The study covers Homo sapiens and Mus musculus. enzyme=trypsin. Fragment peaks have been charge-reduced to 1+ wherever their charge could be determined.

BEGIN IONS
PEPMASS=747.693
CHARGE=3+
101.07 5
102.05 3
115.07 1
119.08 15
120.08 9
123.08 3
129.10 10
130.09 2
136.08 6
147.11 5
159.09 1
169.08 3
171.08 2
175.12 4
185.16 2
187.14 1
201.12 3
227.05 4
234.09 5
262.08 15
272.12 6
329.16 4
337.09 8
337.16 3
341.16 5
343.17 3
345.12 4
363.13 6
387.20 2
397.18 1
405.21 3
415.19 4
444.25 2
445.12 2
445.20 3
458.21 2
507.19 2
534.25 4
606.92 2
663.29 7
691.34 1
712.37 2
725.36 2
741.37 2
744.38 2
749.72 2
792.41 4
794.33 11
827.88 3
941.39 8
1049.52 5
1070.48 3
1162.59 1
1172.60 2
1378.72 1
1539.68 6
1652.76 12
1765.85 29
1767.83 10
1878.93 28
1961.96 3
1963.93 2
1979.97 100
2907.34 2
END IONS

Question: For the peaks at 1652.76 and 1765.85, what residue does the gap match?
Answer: The interval measures 113.09 and matches leucine or isoleucine (L/I), residue mass 113.08.

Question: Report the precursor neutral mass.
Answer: 2240.057 Da, calculated as (m/z − 1.00728) × 3.

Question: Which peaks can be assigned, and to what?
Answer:
ion	m/z
y1 +R	175.12
y3 +TE	405.21
y4 +E	534.25
y5 +E	663.29
y6 +M	794.33
y7 +F	941.39
y13	1539.68
y14 +L	1652.76
y15 +I	1765.85
y16 +I	1878.93
y17 +T	1979.97
b2 +TC[Carbamidomethyl]	262.08
b3 +T	363.13
b11	1172.60
y3-H2O	387.20
y17-H2O	1961.96
b3-H2O	345.12
a2	234.09
imm Q	101.07
imm E	102.05
imm F	120.08

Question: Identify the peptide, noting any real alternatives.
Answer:
  TC[Carbamidomethyl]TIILRGGAEQFMEETER - 99%

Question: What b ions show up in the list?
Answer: b2, b3 and b11.

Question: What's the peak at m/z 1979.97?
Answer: The peak at m/z 1979.97 is assigned to y17, which represents the last 17 residues (TIILRGGAEQFMEETER), charge 1+.